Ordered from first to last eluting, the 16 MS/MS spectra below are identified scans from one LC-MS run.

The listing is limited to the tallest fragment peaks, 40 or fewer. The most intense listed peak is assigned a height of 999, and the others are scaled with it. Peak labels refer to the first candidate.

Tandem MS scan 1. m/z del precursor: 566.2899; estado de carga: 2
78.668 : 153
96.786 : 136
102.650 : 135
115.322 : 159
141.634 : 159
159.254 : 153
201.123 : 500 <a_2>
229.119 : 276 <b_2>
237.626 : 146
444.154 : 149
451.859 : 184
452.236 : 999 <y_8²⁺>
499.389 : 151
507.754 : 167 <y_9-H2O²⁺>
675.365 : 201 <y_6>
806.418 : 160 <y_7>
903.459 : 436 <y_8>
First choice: VEPMKEEAAK, 0.90
Precursor mass error: +1.0 ppm
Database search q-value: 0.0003
Taxon: Bacillus atrophaeus

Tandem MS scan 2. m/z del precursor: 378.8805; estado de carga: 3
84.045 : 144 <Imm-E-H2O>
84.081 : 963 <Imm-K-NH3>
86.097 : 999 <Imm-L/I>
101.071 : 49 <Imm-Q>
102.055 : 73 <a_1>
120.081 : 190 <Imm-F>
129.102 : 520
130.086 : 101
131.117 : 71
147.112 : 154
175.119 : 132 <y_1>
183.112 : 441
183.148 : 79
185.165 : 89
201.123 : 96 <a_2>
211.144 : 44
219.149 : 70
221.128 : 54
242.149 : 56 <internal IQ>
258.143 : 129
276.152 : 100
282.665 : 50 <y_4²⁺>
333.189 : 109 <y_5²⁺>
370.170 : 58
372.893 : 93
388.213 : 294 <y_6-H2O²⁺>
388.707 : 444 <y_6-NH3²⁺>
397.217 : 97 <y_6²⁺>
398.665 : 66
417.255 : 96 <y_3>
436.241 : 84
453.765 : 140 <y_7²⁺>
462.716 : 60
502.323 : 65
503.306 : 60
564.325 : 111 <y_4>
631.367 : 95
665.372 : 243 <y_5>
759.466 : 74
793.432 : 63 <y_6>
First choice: EVIQTFNKR, 0.99
Precursor mass error: +0.3 ppm
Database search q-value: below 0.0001
Taxon: Bacillus atrophaeus

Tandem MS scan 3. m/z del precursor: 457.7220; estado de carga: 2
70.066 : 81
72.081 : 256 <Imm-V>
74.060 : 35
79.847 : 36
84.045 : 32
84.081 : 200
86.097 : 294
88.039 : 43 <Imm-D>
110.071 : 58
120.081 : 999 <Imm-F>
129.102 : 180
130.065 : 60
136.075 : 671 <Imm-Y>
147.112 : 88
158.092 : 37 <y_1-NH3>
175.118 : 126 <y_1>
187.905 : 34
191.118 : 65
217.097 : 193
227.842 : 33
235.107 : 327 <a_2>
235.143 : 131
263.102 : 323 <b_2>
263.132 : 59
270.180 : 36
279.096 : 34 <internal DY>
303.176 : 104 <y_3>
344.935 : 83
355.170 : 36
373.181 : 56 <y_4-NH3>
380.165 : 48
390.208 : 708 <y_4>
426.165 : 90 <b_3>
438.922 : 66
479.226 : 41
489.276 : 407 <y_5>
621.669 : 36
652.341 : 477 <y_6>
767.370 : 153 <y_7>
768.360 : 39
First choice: FDYVSGAR, 0.99
Precursor mass error: +0.1 ppm
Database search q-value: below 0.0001
Taxon: Bacillus atrophaeus

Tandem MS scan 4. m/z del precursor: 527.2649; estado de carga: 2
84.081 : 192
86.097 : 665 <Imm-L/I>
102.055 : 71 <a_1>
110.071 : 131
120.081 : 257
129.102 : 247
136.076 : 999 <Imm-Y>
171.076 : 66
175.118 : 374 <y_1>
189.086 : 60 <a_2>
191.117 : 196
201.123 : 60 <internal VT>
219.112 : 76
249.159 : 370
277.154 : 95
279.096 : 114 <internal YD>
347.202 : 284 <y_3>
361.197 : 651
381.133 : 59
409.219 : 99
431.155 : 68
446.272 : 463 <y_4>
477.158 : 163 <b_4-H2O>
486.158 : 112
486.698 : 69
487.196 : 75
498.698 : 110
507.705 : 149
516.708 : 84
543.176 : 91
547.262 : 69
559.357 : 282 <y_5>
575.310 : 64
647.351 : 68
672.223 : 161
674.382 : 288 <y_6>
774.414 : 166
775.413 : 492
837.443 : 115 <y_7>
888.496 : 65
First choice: ESYDIVTAR, 0.99
Precursor mass error: +1.3 ppm
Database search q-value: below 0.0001
Taxon: Bacillus atrophaeus

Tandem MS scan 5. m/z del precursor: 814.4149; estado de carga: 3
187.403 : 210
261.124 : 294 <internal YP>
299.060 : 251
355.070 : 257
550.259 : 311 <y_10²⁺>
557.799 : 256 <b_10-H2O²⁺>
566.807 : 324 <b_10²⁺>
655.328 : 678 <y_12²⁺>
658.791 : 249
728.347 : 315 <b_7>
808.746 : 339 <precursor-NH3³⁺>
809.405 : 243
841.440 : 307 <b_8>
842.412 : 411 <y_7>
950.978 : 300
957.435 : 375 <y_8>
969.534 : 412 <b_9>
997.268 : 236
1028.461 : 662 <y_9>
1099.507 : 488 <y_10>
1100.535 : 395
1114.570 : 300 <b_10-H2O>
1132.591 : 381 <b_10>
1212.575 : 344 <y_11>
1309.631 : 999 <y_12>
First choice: KENGLGELKYPLAADTNHEVSR, 0.90
Precursor mass error: -4.8 ppm
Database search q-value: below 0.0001
Taxon: Bacillus atrophaeus

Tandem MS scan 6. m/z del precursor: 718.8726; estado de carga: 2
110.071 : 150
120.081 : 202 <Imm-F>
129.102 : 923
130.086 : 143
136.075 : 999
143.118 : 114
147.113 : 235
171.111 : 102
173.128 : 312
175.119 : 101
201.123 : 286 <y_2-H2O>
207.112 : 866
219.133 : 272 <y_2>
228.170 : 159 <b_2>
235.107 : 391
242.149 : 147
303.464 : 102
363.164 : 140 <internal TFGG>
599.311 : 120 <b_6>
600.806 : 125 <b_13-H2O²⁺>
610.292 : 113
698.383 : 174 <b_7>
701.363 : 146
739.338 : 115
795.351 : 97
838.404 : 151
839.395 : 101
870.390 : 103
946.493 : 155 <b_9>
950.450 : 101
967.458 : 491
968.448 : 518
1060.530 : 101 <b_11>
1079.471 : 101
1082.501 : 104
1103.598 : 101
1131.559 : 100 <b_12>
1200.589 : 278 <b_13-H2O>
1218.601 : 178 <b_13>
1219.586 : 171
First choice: VKQGEGVTFGGASLS, 0.99
Precursor mass error: -0.0 ppm
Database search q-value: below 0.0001
Taxon: Bacillus atrophaeus

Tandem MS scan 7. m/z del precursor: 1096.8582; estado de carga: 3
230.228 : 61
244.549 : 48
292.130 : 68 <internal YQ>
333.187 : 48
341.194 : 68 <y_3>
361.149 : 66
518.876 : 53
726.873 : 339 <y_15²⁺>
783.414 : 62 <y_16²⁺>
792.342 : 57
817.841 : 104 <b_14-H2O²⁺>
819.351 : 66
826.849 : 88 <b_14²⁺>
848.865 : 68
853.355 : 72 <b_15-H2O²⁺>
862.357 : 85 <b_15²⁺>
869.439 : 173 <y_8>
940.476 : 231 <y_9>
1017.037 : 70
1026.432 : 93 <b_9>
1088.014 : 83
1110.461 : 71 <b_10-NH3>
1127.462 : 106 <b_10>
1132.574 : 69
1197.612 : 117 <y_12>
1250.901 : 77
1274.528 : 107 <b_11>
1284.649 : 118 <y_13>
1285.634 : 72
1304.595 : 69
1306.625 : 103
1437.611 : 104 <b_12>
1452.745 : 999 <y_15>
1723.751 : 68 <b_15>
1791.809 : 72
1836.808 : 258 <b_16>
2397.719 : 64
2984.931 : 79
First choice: YGENPHQEATFYQSALPASGSIASAEQLHGK, 0.90
Precursor mass error: +1.3 ppm
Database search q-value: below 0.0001
Taxon: Bacillus atrophaeus

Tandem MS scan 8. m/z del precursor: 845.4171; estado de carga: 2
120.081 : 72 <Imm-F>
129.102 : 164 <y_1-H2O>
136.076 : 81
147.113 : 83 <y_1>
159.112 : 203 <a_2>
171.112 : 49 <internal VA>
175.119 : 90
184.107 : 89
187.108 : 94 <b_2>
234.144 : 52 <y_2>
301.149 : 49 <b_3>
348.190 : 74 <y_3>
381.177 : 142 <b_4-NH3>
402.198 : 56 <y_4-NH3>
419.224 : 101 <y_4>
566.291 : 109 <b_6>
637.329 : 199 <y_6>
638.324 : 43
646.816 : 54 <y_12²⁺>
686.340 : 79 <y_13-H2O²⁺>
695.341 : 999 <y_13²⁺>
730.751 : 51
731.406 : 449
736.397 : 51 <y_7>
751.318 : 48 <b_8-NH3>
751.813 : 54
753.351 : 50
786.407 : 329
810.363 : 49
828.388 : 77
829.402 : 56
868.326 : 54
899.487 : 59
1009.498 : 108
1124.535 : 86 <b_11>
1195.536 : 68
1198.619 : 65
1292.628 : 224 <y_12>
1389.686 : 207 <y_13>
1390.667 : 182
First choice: SVNPPADSWVAFANSK, 0.99
Precursor mass error: +2.3 ppm
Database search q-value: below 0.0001
Taxon: Bacillus atrophaeus

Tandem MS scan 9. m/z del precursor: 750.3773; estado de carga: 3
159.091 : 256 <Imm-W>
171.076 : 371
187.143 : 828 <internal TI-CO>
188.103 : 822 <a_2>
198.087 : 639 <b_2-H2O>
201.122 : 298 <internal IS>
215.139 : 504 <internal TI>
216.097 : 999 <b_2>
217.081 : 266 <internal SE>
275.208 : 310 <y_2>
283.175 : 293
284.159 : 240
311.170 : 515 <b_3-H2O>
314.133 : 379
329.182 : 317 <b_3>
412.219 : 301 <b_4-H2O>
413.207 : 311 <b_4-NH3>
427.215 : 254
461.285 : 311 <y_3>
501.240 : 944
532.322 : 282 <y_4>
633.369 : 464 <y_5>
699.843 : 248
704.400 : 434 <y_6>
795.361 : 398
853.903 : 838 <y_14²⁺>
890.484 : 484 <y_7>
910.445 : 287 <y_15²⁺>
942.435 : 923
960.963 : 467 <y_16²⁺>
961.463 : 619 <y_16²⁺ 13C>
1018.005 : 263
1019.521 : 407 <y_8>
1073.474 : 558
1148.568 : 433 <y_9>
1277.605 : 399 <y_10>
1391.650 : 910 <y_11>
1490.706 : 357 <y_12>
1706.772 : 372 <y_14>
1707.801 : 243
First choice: NTITISEVNEEEWATAWKK, 0.99
Precursor mass error: +4.0 ppm
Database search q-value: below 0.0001
Taxon: Bacillus atrophaeus

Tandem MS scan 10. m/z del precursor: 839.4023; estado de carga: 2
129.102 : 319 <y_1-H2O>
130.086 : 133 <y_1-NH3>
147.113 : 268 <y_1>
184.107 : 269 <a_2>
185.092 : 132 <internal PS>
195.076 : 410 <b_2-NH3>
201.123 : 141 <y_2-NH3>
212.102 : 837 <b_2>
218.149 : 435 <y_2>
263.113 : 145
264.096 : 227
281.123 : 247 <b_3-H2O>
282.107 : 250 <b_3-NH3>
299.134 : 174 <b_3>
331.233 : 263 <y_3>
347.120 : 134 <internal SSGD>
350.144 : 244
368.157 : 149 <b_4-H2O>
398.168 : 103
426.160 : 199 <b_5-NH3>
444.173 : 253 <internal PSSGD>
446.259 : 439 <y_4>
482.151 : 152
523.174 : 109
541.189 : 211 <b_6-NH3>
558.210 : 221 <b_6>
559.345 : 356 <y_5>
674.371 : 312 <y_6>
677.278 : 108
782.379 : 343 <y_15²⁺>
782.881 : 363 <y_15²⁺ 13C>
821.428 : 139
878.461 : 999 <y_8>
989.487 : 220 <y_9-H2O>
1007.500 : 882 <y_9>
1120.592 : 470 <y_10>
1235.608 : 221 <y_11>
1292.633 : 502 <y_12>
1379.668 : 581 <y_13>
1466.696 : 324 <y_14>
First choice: NPSSGDIEGFDIDIAK, 0.99
Precursor mass error: +0.4 ppm
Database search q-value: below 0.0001
Taxon: Bacillus atrophaeus

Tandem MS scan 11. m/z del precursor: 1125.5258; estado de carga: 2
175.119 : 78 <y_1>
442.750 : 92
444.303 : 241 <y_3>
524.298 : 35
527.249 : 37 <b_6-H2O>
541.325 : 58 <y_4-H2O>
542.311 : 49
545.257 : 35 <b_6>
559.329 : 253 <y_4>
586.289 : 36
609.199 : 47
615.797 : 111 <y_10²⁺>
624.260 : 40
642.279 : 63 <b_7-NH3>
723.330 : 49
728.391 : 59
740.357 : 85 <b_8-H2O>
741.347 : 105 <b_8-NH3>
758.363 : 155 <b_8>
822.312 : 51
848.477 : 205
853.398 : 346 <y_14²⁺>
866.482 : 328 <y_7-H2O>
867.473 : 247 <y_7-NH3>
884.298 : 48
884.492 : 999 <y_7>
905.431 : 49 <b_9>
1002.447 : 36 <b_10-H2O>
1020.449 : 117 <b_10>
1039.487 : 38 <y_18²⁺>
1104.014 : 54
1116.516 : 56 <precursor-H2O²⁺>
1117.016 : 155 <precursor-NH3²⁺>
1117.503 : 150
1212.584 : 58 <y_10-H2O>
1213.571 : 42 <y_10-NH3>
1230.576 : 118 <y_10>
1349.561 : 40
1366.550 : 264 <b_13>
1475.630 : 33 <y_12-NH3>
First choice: TAGSLDNVFDC[+57.0215]ADPLDDRLR, 0.90
Precursor mass error: -0.5 ppm
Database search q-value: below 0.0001
Taxon: Bacillus atrophaeus

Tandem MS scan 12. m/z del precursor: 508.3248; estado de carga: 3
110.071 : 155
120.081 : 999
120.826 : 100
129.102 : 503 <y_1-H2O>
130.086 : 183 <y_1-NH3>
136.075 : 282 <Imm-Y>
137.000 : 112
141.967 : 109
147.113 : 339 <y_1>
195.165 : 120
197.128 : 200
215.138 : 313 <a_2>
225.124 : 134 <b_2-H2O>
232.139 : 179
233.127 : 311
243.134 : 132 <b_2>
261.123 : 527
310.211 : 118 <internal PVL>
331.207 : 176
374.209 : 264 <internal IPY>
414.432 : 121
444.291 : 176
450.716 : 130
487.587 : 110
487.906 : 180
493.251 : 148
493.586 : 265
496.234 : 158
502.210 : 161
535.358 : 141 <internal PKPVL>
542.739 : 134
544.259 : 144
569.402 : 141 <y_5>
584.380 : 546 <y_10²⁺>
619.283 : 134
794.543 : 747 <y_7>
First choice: ELIPYLPKPVLIK, 0.90
Precursor mass error: -0.6 ppm
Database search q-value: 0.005
Taxon: Bacillus atrophaeus

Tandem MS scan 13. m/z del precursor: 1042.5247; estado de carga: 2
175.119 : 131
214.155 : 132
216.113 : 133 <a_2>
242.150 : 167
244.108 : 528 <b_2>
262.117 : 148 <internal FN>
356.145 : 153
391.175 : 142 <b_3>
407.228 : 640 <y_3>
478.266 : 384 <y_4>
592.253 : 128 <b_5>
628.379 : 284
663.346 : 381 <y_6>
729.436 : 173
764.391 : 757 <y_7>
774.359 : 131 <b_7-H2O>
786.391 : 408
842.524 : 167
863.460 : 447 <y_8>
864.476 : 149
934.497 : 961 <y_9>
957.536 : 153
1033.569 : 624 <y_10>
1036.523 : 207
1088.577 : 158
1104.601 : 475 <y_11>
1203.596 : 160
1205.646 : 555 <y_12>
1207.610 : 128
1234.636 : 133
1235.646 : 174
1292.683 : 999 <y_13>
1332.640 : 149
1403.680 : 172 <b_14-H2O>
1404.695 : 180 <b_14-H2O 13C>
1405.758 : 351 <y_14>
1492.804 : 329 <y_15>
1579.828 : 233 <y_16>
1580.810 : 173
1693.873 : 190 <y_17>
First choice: GWFNSSLSTAVAVTGQAPYK, 0.99
Precursor mass error: -1.3 ppm
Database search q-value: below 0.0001
Taxon: Bacillus atrophaeus
Likely interfering peptide: QLLQDLGREPTPEEIAEDMDLTPEKVR (3+, m/z 1041.53): y_1 175.119, b_2 242.150, y_5 628.379, y_8 957.536, y_9 1088.577, y_10 1203.596, y_11 1332.640

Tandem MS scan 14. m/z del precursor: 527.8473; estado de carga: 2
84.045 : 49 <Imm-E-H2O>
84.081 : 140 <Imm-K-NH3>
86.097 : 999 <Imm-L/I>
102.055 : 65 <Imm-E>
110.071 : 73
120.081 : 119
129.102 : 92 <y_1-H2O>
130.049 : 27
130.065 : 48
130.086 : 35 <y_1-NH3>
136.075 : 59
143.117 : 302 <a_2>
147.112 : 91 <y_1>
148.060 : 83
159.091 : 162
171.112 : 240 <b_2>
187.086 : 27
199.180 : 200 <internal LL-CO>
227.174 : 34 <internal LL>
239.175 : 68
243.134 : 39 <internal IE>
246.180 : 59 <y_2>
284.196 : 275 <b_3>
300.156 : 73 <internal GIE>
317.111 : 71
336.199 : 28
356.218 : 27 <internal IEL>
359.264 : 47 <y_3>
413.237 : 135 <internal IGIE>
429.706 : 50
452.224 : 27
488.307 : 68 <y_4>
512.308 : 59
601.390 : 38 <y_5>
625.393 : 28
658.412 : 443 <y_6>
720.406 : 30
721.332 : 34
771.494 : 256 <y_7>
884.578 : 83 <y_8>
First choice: GLLIGIELVK, 0.99
Precursor mass error: +0.3 ppm
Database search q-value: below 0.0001
Taxon: Bacillus atrophaeus

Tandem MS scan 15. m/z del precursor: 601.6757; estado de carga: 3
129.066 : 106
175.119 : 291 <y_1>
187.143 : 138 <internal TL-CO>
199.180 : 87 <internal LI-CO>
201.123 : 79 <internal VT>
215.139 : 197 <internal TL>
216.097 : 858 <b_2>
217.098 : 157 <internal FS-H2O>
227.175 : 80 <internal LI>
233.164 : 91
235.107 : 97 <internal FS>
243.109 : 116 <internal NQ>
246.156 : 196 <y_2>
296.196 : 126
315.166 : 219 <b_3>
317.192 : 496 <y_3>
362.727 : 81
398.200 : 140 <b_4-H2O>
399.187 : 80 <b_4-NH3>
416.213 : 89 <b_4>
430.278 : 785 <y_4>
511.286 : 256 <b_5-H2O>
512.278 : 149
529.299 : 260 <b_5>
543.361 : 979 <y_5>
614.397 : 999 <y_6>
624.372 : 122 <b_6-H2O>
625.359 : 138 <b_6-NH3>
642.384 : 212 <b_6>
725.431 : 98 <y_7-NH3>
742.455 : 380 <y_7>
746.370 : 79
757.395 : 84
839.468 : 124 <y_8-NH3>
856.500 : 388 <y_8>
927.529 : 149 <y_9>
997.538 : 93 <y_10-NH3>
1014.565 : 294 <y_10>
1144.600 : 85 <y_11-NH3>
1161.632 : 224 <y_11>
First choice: TNVTLIFSANQALLAAR, 0.99
Precursor mass error: +0.1 ppm
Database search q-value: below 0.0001
Taxon: Bacillus atrophaeus

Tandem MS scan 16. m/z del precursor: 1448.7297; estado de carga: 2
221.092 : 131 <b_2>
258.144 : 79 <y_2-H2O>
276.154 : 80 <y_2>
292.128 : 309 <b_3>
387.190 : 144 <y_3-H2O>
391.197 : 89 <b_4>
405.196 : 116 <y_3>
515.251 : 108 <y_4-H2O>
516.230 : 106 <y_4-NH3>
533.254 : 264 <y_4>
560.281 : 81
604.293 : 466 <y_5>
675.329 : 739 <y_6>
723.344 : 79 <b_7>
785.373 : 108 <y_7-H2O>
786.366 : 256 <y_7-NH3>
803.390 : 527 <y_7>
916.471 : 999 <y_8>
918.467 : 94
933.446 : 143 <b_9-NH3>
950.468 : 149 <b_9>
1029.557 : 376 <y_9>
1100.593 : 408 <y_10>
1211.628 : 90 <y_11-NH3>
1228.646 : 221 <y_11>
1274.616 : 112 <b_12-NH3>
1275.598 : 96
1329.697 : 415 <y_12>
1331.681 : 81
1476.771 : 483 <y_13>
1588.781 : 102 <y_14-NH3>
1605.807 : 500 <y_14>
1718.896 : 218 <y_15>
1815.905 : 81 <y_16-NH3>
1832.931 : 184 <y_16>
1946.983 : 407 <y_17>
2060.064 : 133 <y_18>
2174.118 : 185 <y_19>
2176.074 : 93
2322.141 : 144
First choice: GYAVGQFNLNNLEFTQAILQAAQEEK, 0.99
Precursor mass error: +1.6 ppm
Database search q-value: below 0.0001
Taxon: Bacillus atrophaeus

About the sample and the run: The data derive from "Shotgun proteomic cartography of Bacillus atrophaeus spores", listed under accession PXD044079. The sample analysed here came from Bacillus atrophaeus ATCC 9372. Recorded for this sample: strain: ATCC 9372; material: spores; extract: SDS-PAGE single band, trypsin digest. The proteins underwent trypsin digestion. MS/MS acquired on Q Exactive HF.